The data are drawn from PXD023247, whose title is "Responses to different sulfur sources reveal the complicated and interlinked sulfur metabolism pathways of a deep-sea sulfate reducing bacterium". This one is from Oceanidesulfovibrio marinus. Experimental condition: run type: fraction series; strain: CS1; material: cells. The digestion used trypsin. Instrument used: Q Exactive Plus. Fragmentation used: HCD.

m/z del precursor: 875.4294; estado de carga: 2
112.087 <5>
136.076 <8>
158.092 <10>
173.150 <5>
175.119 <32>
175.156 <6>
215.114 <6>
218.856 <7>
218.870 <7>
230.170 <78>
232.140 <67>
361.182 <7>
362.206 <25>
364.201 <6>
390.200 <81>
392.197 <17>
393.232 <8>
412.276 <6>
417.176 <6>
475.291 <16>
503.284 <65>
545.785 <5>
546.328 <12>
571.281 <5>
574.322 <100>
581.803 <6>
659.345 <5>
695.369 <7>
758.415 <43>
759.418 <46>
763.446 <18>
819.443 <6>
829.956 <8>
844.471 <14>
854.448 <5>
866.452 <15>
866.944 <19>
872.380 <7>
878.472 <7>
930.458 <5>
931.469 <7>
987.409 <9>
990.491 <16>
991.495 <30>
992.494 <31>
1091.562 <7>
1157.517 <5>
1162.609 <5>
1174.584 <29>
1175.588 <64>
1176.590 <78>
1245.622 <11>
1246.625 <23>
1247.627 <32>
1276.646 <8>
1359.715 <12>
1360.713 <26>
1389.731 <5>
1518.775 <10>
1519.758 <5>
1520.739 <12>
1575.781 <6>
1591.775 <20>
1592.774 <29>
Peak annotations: {"y1": 175.119, "y7": 763.446, "y8": 878.472, "b1": 393.232, "b5": 872.380, "b6": 987.409, "b8": 1157.517, "y1-NH3": 158.092, "immonium R-NH3": 112.087, "immonium Y": 136.076, "tag ion": 230.170}
Possible sequences:
1) [TMT6plex]-YC[Carbamidomethyl]GFDDGIYAALR [fairly confident]
Formula: C76[13C]4H117N18[15N]O23S | Mass error: +2.7 ppm | Intensity explained: 15% | Bonds covered: 5 of 12
Likely also present: [TMT6plex]-C[Carbamidomethyl]LAPFGDVANLEGR, 2+, precursor 874.46. Ions: y2 232.140, y3 361.182, b2 503.284, b3 574.322, y6 659.345, y7 758.415, y9 930.458, b7 990.491, y11 1174.584, y12 1245.622